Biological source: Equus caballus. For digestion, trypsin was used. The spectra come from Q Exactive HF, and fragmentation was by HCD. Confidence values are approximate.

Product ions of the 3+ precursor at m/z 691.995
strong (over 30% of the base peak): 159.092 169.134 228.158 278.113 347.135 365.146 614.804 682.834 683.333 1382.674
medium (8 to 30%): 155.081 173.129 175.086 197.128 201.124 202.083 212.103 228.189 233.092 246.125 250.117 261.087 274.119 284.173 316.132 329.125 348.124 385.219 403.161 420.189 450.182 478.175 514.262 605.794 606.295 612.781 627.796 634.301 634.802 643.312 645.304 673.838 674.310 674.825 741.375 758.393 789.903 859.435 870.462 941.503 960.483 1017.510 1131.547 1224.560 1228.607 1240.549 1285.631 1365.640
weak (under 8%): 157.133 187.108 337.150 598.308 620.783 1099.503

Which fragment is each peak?
y2: 284.173
y3: 385.219
y4: 514.262
y5: 645.304
y6: 758.393
y7: 859.435
y8: 960.483
y9: 1017.510
y10: 1131.547
y11: 1228.607
y11^2: 614.804
y12: 1285.631
y12^2: 643.312
y13: 1382.674
y14^2: 741.375
y15^2: 789.903
b2: 278.113
b3: 365.146
y11-18^2: 605.794
y11-17^2: 606.295
y12-17^2: 634.802
y13-17: 1365.640
y13-18^2: 682.834
y13-17^2: 683.333
b2-17: 261.087
b3-18: 347.135
b4-18: 478.175
a2: 250.117
a3: 337.150
internal PG: 155.081
internal PV-28: 169.134
internal PV: 197.128
internal NS: 202.083
internal PN: 212.103
internal SMP: 316.132

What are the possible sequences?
{"YNSMPVPGPNGTTLMETHK": "99%"}

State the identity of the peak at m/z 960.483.
The peak at m/z 960.483 is the ion y8, which here means the last 8 residues (TTLMETHK), charge 1+.

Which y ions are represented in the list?
y2, y3, y4, y5, y6, y7, y8, y9, y10, y11, y12, y13, y14 and y15.

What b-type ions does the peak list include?
b2 and b3.

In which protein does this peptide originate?
Copper transport protein (SLC31A1, F7DEZ0), residues 103 to 121.